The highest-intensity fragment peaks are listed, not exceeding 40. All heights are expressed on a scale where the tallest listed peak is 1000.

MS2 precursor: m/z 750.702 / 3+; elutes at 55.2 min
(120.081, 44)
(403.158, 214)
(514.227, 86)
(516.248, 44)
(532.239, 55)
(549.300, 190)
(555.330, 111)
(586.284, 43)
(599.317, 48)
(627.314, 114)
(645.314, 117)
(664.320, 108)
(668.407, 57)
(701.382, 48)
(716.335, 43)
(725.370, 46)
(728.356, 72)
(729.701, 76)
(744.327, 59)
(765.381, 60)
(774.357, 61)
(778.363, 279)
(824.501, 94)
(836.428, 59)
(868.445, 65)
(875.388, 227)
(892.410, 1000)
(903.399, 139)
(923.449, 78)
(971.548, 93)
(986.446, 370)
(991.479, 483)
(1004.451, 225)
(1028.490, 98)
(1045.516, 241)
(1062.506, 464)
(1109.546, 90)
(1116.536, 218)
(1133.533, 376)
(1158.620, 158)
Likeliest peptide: ELAW(diox)IEETLAAVNNDSSSLR - high, 85%
Bonds covered: 12 of 19
Protein match: leucine--tRNA ligase (PPAR00522_LOCUS6220, A0A7S0UUZ6)
Location: 781-800
Observed mass: 2249.084 Da
Interpreted peaks: 514.227: b4-H2O, 532.239: b4, 549.300: y5, 627.314: b5-H2O, 645.314: b5, 664.320: y6, 774.357: b6, 778.363: y7, 875.388: y8-NH3, 892.410: y8, 903.399: b7, 986.446: b8-H2O, 991.479: y9, 1004.451: b8, 1062.506: y10, 1116.536: y11-NH3, 1133.533: y11

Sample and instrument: Derived from Polytomella sp. SAG 198.80. Experimental condition: strain: SAG 198.80; material: cells; medium: HAP medium with acetate (1 gC/L); time: exponential growth phase. The digestion used trypsin. Spectra were acquired on Q Exactive HF.